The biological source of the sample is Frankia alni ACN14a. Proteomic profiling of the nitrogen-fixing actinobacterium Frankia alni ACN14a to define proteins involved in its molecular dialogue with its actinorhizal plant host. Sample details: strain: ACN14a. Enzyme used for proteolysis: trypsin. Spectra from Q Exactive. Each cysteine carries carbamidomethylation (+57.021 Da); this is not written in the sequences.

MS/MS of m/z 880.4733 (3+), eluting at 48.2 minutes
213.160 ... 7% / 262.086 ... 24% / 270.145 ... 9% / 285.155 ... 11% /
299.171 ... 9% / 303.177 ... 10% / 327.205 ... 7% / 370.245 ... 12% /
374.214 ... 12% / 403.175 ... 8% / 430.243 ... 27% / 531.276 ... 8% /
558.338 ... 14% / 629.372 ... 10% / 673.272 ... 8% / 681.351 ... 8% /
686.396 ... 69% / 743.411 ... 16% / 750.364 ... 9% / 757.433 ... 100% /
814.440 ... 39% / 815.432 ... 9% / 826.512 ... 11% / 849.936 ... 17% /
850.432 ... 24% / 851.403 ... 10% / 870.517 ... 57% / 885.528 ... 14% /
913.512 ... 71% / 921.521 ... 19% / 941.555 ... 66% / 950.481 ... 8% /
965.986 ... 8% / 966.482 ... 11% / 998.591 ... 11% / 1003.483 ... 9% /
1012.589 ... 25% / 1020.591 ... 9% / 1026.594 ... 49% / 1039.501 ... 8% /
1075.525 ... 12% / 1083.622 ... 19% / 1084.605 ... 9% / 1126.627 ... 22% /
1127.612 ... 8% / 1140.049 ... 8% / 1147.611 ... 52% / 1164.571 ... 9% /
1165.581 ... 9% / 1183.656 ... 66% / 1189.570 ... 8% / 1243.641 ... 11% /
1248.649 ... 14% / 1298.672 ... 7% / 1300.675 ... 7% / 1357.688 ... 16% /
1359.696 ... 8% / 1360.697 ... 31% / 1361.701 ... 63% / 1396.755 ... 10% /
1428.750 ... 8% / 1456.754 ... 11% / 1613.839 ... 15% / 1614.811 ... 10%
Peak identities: {"303.177": "y3 +GAR", "374.214": "y4 +A", "558.338": "y6 +AI", "629.372": "y7 +A", "686.396": "y8 +G", "757.433": "y9 +A", "870.517": "y10 +I", "941.555": "y11 +A", "1012.589": "y12 +A", "1126.627": "y13 +N", "1183.656": "y14 +G", "1396.755": "y17 +GGV", "1613.839": "y19 +GC", "743.411": "b7", "814.440": "b8 +A", "913.512": "b9 +V", "1026.594": "b10 +I", "1083.622": "b11 +G", "1243.641": "b12 +C", "1300.675": "b13 +G", "1357.688": "b14 +G", "1456.754": "b15 +V", "849.936": "b18^2+ +GNA", "213.160": "int. VI", "327.205": "int. AAIA", "850.432": "b18^2+ iso1"}
Top hit: VTRGETVAVIGCGGVGNAAIAGAAIAGAR - 0.99
Modifications: only the fixed ones | Cleavages seen: 19 of 28 | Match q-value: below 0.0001 | Source protein: NAD/mycothiol-dependent formaldehyde dehydrogenase (MD-FALDH) (FRAAL2245, Q0RNJ4) | Residues: 169-197 | Order taken from the database: V1-V7, A24-I25, G27-R29